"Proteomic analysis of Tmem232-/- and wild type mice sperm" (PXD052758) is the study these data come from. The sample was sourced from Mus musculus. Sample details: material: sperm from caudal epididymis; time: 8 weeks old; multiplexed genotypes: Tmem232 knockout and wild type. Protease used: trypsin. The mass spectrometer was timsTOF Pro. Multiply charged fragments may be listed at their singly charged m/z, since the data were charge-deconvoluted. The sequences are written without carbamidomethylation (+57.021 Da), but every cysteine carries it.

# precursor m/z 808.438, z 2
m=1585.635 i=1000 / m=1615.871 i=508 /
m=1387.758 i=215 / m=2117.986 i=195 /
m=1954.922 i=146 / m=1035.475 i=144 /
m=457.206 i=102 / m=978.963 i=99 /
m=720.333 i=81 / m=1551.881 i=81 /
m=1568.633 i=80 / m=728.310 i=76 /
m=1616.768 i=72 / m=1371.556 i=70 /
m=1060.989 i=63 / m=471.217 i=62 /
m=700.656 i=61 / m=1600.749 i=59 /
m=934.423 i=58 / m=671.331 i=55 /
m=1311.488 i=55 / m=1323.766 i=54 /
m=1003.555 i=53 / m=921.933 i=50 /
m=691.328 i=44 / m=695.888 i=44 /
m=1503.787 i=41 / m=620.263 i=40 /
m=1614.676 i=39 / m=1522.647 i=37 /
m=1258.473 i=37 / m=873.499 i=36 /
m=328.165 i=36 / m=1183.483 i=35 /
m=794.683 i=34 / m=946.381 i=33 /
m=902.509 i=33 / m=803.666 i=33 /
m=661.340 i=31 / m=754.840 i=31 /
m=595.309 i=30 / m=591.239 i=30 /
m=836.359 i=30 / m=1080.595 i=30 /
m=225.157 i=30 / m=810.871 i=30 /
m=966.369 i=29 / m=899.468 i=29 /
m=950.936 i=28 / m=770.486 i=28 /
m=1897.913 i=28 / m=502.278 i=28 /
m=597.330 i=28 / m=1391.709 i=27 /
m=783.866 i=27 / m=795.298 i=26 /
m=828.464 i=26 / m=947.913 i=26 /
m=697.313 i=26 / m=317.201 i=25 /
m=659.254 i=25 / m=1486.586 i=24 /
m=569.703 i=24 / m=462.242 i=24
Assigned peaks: 902.51 = y7 | 1003.56 = y8 +T | 502.28 = y8^2+ | 1387.76 = y12 | 597.33 = y5-64 | 1323.77 = y12-64 | 595.31 = b6-18 | 1615.87 = precursor
Candidates: {"LDPTSVTLKPM[Oxidation]EIR": 0.90}
Formula: C70H122N18O23S; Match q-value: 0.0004; Source protein: Lysosomal alpha-mannosidase (Man2b1, O09159); Stretches of unproven order: L1-D2, P3-V6, L8-R14